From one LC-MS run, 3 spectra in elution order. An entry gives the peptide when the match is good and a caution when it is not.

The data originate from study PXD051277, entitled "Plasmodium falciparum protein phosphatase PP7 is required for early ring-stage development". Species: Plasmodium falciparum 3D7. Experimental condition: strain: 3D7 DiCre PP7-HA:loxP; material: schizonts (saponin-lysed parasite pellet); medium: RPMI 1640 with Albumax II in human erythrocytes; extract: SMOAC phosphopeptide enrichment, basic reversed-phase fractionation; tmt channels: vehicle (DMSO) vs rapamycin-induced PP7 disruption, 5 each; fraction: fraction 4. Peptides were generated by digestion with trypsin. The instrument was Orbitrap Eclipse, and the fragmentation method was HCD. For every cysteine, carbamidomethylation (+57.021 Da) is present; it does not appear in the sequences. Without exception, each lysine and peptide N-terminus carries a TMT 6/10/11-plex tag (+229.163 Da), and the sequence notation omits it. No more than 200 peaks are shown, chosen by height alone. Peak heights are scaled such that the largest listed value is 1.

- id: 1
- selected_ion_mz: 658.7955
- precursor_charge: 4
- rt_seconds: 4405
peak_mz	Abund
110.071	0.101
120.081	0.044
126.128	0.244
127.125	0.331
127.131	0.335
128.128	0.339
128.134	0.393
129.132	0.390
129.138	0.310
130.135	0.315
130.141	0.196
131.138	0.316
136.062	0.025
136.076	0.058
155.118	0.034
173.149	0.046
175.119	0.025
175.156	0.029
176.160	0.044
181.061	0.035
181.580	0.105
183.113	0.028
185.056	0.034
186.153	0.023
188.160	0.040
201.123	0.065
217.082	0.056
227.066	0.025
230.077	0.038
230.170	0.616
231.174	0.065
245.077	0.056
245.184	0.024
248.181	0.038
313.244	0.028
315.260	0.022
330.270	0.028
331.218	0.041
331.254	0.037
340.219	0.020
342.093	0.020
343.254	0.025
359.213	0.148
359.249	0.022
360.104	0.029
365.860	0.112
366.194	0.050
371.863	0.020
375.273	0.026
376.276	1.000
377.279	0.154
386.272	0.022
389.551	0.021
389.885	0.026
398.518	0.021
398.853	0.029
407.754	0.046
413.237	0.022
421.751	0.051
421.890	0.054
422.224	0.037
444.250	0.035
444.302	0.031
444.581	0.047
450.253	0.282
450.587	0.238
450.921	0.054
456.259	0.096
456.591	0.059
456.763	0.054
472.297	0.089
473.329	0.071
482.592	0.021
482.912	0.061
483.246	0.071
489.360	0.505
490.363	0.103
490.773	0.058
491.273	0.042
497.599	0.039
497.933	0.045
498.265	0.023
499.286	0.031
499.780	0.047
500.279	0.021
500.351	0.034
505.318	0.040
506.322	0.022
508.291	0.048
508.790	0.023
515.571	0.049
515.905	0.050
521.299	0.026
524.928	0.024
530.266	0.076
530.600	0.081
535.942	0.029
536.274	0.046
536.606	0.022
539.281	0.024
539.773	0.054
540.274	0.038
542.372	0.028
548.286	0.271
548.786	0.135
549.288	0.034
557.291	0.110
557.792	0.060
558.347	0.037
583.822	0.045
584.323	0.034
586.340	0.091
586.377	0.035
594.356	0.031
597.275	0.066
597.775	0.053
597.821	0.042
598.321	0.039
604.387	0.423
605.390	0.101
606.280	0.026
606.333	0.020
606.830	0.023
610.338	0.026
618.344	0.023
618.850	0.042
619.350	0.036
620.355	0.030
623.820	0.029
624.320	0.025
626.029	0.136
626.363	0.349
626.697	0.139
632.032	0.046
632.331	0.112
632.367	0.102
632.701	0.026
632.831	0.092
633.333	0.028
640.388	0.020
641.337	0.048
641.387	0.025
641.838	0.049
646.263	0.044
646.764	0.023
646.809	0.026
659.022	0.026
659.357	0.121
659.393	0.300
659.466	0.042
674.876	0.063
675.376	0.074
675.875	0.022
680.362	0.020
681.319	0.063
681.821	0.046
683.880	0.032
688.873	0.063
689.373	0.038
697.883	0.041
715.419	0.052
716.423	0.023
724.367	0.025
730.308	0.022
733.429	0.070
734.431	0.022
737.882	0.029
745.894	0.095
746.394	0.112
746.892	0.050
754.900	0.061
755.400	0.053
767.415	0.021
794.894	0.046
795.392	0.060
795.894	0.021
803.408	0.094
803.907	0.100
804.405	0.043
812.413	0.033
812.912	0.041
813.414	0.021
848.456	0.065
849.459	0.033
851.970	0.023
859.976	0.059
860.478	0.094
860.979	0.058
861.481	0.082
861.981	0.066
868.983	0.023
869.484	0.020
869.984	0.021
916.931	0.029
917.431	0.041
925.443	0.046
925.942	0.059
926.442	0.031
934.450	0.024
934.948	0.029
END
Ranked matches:
- RRHYS(ph)S(ph)DVS(ph)LNDEDLK - 90%
Taxon: Plasmodium falciparum
Ion assignments: 376.28: y1, 230.17: cleaved tag, 489.36: y2, 604.39: y3, 128.13: reporter, 129.13: reporter, 128.13: reporter, 127.13: reporter, 127.13: reporter, 131.14: reporter, 130.14: reporter, 129.14: reporter, 126.13: reporter, 130.14: reporter, 377.28: y1 isotope, 490.36: y2 isotope, 605.39: y3 isotope, 110.07: immonium H, 456.26: b5-H3PO4 2+, 733.43: y4, 597.28: b7-H3PO4 2+, 848.46: y5, 231.17: cleaved tag isotope, 136.08: immonium Y, 456.76: b5-H3PO4 2+ isotope, 597.78: b7-H3PO4 2+ isotope, 715.42: y4-H2O, 421.75: b4 2+, 646.26: b7 2+, 331.22: b3-H2O 2+, 586.38: y3-H2O, 849.46: y5 isotope, 360.10: int. DED, 542.37: b2, 646.81: b8-H3PO4 2+, 245.18: y2 2+, 646.76: b7 2+ isotope, 716.42: y4-H2O isotope, 730.31: b9-H3PO4 2+, 413.24: b4-NH3 2+, 734.43: y4 isotope, 386.27: b1, 359.25: y1-NH3, 342.09: int. DED-H2O, 340.22: b3 2+

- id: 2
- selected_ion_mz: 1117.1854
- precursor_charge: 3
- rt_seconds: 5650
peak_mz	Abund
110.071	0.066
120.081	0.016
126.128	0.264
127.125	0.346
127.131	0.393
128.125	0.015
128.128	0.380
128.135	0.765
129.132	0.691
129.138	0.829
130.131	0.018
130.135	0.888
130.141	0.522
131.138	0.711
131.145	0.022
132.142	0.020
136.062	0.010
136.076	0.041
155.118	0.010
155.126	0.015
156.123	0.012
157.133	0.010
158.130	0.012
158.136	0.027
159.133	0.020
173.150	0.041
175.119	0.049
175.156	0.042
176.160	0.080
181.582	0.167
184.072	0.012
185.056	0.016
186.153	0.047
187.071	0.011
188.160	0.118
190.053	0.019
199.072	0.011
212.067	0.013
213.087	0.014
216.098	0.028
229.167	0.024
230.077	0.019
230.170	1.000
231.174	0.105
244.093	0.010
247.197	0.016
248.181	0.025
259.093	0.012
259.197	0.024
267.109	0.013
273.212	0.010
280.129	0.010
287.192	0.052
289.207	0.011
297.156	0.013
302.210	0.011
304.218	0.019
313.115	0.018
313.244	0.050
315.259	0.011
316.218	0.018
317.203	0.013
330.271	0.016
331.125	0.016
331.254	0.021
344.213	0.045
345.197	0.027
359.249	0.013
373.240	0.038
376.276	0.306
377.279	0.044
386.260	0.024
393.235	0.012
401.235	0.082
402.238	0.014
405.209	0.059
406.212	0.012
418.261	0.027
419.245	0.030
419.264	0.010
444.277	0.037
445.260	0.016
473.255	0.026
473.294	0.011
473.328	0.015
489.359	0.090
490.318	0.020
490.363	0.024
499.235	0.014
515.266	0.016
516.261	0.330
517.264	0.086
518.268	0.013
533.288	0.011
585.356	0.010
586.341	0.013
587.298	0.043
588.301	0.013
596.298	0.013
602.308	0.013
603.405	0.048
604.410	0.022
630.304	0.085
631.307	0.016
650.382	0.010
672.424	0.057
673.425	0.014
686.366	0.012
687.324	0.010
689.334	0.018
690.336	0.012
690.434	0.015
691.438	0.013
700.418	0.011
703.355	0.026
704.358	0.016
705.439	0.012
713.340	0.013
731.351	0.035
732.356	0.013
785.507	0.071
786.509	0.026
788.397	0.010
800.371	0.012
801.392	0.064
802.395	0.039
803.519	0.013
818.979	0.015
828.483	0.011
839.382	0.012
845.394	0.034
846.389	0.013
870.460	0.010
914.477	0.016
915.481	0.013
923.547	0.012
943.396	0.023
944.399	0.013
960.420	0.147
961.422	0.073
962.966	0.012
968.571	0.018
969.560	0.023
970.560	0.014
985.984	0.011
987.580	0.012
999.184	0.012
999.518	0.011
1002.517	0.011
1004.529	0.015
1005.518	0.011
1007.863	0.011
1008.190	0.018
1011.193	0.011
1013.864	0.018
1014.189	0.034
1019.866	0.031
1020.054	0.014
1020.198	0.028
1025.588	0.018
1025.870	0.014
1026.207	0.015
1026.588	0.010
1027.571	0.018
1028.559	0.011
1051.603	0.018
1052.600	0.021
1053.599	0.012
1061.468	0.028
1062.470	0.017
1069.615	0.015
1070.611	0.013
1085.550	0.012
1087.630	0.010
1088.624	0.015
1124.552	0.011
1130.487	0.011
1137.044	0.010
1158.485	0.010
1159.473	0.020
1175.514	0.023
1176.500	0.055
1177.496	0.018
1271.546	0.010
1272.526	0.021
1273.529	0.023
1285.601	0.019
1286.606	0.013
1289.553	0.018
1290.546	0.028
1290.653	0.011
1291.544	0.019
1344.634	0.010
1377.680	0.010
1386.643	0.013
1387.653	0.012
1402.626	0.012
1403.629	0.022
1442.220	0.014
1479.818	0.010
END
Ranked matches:
- GNDNTNDTNNLS(ph)S(ph)AKTS(ph)NISNLK - 20%
- GNDNTNDTNNLS(ph)SAKT(ph)S(ph)NISNLK - 20%
- GNDNTNDTNNLSS(ph)AKT(ph)S(ph)NISNLK - 15%
- GNDNTNDTNNLS(ph)S(ph)AKT(ph)SNISNLK - 15%
Ion assignments for the first candidate: 230.17: cleaved tag, 130.14: reporter, 129.14: reporter, 128.14: reporter, 131.14: reporter, 129.13: reporter, 130.14: reporter, 127.13: reporter, 128.13: reporter, 127.13: reporter, 516.26: b3, 376.28: y1, 126.13: reporter, 960.42: b7, 231.17: cleaved tag isotope, 489.36: y2, 517.26: b3 isotope, 630.30: b4, 401.24: b2, 961.42: b7 isotope, 785.51: y5-H2O, 672.42: y4-H2O, 287.19: b1, 603.41: y3, 377.28: y1 isotope, 373.24: a2, 731.35: b5, 845.39: b6, 1061.47: b8, 786.51: y5-H2O isotope, 703.36: a5, 259.20: a1, 490.36: y2 isotope, 1273.53: b10-NH3 isotope, 1175.51: b9, 943.40: b7-NH3, 604.41: y3 isotope, 131.15: reporter, 1272.53: b10-NH3, 132.14: reporter isotope, 313.12: int. DNT-H2O, 130.13: reporter, 1289.55: b10, 1062.47: b8 isotope, 704.36: a5 isotope, 631.31: b4 isotope, 331.13: int. DNT, 128.13: reporter, 690.43: y4, 499.24: b3-NH3, 402.24: b2 isotope, 673.43: y4-H2O isotope, 691.44: y4 isotope, 944.40: b7-NH3 isotope, 602.31: a4, 596.30: int. S(ph)AK, 732.36: b5 isotope, 803.52: y5, 359.25: y1-NH3, 713.34: b5-H2O, 518.27: b3 2nd isotope, 1402.63: b11, 1158.49: b9-NH3, 1271.55: b10-H2O, 1087.63: y8-H3PO4

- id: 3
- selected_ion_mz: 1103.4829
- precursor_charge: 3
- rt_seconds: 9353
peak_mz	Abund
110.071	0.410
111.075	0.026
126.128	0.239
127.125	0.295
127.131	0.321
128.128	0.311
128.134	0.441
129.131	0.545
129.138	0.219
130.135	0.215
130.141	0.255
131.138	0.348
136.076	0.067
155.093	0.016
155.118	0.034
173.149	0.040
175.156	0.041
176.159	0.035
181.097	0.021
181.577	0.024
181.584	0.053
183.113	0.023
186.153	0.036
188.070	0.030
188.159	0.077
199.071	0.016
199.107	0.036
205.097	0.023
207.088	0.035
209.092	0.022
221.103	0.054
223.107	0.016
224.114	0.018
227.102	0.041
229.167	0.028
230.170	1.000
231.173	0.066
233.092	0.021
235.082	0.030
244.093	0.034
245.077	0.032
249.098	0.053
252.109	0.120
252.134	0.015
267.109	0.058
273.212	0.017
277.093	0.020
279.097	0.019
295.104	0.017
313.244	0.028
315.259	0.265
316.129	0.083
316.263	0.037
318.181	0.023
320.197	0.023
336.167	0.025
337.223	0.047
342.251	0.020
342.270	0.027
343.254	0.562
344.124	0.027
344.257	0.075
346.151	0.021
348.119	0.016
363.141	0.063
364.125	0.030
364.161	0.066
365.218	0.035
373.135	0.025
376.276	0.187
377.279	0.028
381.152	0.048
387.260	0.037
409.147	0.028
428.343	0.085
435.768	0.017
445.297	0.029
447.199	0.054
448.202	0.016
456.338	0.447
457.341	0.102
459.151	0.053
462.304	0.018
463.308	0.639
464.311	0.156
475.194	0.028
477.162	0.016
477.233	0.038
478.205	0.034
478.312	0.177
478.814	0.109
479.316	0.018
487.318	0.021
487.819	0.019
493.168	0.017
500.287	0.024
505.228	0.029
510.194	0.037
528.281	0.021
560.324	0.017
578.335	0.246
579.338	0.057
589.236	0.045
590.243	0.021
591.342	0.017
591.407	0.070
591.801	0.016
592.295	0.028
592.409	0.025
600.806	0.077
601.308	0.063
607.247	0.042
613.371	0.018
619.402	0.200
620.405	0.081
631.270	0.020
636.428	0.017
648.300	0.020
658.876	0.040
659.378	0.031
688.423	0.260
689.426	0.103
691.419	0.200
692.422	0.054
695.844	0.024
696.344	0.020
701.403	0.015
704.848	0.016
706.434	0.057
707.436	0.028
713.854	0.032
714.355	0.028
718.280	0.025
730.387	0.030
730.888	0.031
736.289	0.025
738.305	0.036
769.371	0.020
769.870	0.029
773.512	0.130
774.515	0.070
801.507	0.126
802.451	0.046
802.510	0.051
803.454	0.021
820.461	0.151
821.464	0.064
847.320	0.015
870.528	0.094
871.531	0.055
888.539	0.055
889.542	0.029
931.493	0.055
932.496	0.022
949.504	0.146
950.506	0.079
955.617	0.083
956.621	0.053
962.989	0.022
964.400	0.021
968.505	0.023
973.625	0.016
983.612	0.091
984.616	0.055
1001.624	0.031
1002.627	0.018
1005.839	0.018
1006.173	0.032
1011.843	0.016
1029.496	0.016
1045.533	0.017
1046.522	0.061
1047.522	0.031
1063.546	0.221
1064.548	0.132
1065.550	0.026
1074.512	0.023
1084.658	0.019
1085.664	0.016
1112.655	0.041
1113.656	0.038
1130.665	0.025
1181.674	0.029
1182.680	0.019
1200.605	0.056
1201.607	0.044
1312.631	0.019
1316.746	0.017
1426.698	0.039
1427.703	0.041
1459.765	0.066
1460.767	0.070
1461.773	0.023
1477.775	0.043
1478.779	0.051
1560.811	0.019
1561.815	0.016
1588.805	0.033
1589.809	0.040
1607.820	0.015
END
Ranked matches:
- LLYSIS(ph)LES(ph)Y(ph)DEPEHNEELDSK - 60%
- LLYS(ph)ISLES(ph)Y(ph)DEPEHNEELDSK - 30%
Taxon: Plasmodium falciparum
Ion assignments for the first candidate: 230.17: cleaved tag, 463.31: y2, 343.25: b1, 129.13: reporter, 456.34: b2, 128.13: reporter, 110.07: immonium H, 131.14: reporter, 127.13: reporter, 128.13: reporter, 127.13: reporter, 315.26: a1, 688.42: b4-H2O, 130.14: reporter, 578.34: y3, 126.13: reporter, 1063.55: y7, 129.14: reporter, 130.14: reporter, 619.40: b3, 691.42: y4, 376.28: y1, 464.31: y2 isotope, 820.46: y5, 949.50: y6, 1064.55: y7 isotope, 801.51: b5-H2O, 252.11: int. HN, 689.43: b4-H2O isotope, 457.34: b2 isotope, 428.34: a2, 620.41: b3 isotope, 950.51: y6 isotope, 600.81: y8 2+, 344.26: b1 isotope, 591.41: a3, 136.08: immonium Y, 364.16: int. PEH, 231.17: cleaved tag isotope, 821.46: y5 isotope, 601.31: y8 2+ isotope, 363.14: int. EHN-H2O, 1046.52: y7-NH3, 267.11: int. EH, 706.43: b4, 579.34: y3 isotope, 1200.61: y8, 888.54: b6-H3PO4, 931.49: y6-H2O, 692.42: y4 isotope, 249.10: int. EH-H2O, 802.51: b5-H2O isotope, 381.15: int. EHN, 802.45: y5-H2O, 1201.61: y8 isotope, 607.25: int. PEHNE, 1427.70: y10 isotope, 227.10: int. EP, 1426.70: y10, 316.26: a1 isotope, 510.19: int. EHNE, 199.11: int. EP-CO, 244.09: int. NE, 478.21: int. PEHN, 713.85: y10 2+, 245.08: int. DE, 1047.52: y7-NH3 isotope, 1001.62: b7-H3PO4, 889.54: b6-H3PO4 isotope, 445.30: y2-H2O, 769.87: y11-H2O 2+ isotope, 707.44: b4 isotope, 714.36: y10 2+ isotope, 377.28: y1 isotope, 592.30: y8-NH3 2+, 1065.55: y7 2nd isotope, 111.08: immonium H isotope, 592.41: a3 isotope, 736.29: int. PEHNEE, 373.14: int. NEE, 1130.67: b8-H3PO4, 968.51: b6-H2O, 209.09: int. EP-H2O, 932.50: y6-H2O isotope, 803.45: y5-H2O isotope, 346.15: int. PEH-H2O, 769.37: y11-H2O 2+, 1312.63: y9-NH3, 1002.63: b7-H3PO4 isotope, 224.11: int. HN-CO, 560.32: y3-H2O, 1045.53: y7-H2O, 591.80: y8-H2O 2+, 704.85: y10-H2O 2+